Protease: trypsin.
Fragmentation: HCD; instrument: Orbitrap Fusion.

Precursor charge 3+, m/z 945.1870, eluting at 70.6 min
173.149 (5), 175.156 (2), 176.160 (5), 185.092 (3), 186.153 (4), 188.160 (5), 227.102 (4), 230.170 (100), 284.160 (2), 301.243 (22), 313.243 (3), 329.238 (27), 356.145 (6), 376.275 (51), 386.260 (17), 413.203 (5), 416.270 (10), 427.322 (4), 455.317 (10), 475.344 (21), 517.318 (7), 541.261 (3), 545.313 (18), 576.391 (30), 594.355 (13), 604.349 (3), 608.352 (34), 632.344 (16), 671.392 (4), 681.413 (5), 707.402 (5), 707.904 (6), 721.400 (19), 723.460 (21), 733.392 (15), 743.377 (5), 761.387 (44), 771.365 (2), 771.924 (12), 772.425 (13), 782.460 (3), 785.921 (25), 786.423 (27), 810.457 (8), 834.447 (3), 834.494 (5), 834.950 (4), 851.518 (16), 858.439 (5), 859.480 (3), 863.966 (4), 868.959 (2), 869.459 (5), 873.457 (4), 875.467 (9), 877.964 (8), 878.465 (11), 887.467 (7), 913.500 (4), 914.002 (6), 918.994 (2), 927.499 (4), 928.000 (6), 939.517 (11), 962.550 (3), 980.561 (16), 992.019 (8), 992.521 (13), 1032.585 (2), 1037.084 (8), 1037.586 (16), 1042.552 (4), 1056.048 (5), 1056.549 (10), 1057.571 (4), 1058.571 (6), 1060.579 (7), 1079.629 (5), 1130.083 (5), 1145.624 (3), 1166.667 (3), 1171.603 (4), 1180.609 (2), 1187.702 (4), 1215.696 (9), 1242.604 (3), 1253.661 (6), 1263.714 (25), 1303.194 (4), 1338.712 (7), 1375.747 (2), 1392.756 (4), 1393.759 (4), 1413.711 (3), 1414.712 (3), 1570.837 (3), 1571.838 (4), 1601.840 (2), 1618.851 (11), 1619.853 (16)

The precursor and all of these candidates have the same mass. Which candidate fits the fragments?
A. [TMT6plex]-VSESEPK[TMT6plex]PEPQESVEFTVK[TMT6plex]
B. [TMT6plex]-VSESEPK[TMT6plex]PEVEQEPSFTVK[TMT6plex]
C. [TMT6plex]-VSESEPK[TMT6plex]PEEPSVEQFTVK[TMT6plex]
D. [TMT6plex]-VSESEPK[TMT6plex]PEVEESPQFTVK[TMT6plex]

Answer: C ([TMT6plex]-VSESEPK[TMT6plex]PEEPSVEQFTVK[TMT6plex]). For the b and y ions, the match counts are 17 for A, 17 for B, 28 for C and 19 for D.

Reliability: secure
Peak labels:
| m/z | ion |
|---|---|
| 185.092 | internal-PS |
| 227.102 | internal-EP |
| 230.170 | intact tag |
| 284.160 | internal-PSV |
| 301.243 | a1 |
| 329.238 | b1 |
| 356.145 | internal-PEE |
| 376.275 | y1 |
| 413.203 | internal-EPSV |
| 416.270 | b2 |
| 427.322 | internal-PK[TMT6plex]-CO |
| 455.317 | internal-PK[TMT6plex] |
| 475.344 | y2 |
| 517.318 | a3 |
| 541.261 | internal-PSVEQ |
| 545.313 | b3 |
| 576.391 | y3 |
| 604.349 | a4 |
| 608.352 | b7(2+) |
| 632.344 | b4 |
| 671.392 | internal-SEPK[TMT6plex] |
| 681.413 | internal-EPK[TMT6plex]P |
| 721.400 | b9(2+) |
| 723.460 | y4 |
| 733.392 | a5 |
| 743.377 | b5-H2O |
| 761.387 | b5 |
| 785.921 | b10(2+) |
| 786.423 | b10(2+) M+1 |
| 810.457 | internal-PK[TMT6plex]PEE |
| 834.447 | b11(2+) |
| 834.494 | y5-NH3 |
| 834.950 | b11(2+) M+1 |
| 851.518 | y5 |
| 858.439 | b6 |
| 868.959 | b12-H2O(2+) |
| 869.459 | b12-H2O(2+) M+1 |
| 877.964 | b12(2+) |
| 878.465 | b12(2+) M+1 |
| 927.499 | b13(2+) |
| 928.000 | b13(2+) M+1 |
| 939.517 | precursor-NH3(3+) |
| 962.550 | y6-H2O |
| 980.561 | y6 |
| 992.019 | b14(2+) |
| 992.521 | b14(2+) M+1 |
| 1037.084 | y14(2+) |
| 1037.586 | y14(2+) M+1 |
| 1056.048 | b15(2+) |
| 1056.549 | b15(2+) M+1 |
| 1079.629 | y7 |
| 1166.667 | y8 |
| 1171.603 | b17-NH3(2+) |
| 1187.702 | a7 |
| 1215.696 | b7 |
| 1263.714 | y9 |
| 1392.756 | y10 |
| 1393.759 | y10 M+1 |
| 1570.837 | b10 |
| 1571.838 | b10 M+1 |
| 1618.851 | y12 |
| 1619.853 | y12 M+1 |